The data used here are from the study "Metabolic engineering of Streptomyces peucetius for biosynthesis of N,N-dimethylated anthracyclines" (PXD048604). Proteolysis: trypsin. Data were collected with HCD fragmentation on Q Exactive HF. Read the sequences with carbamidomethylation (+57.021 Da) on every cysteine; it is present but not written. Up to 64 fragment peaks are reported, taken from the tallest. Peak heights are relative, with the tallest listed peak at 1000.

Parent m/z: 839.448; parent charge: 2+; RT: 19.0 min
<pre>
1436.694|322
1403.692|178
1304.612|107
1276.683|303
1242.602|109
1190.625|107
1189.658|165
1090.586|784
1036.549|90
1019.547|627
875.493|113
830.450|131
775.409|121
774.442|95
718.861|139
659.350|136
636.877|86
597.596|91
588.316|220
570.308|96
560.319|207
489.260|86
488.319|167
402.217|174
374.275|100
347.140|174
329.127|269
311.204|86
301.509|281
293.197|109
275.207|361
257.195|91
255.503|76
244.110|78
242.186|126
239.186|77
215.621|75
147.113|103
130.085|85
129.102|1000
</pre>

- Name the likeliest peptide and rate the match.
  KLCSVAGSTSAQNVKK
Confidence: probable
Could also be: none found

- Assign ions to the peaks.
  129.102,y1-H2O
130.085,y1-NH3
147.113,y1
242.186,b2
257.195,y2-H2O
275.207,y2
329.127,internal CSV-H2O
347.140,internal CSV
374.275,y3
402.217,b3
488.319,y4
560.319,a5
570.308,b5-H2O
588.316,b5
659.350,b6
718.861,y14++
774.442,y7
775.409,y15++
830.450,p-H2O++
875.493,y8
1019.547,y10
1090.586,y11
1189.658,y12
1276.683,y13
1403.692,b14

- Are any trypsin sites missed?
  2: after K1 and K15.

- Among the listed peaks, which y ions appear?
  y1, y2, y3, y4, y7, y8, y10, y11, y12, y13, y14 and y15.

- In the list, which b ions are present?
  b2, b3, b5, b6 and b14.